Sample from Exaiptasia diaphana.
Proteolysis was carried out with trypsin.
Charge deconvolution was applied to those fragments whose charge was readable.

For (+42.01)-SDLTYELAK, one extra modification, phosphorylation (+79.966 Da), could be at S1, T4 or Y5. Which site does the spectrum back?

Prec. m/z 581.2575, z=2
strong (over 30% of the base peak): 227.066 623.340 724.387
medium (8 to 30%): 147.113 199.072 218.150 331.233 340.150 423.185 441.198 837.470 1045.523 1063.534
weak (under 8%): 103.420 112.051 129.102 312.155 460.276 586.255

On the basis of y6+ at 724.387 and y7+ at 837.470, the site that fits is S1, not T4. Compatible with y5+ at 623.340, y6+ at 724.387 and y7+ at 837.470: S1. Not compatible: Y5. (+42.01)-S(+79.97)DLTYELAK, modified at S1.

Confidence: very high
Peak identities: [(724.387, "y6+"), (227.066, "b2-H3PO4+"), (623.340, "y5+"), (837.470, "y7+"), (340.150, "b3-H3PO4+"), (218.150, "y2+"), (441.198, "b4-H3PO4+"), (147.113, "y1+"), (331.233, "y3+"), (460.276, "y4+"), (129.102, "y1-H2O+")]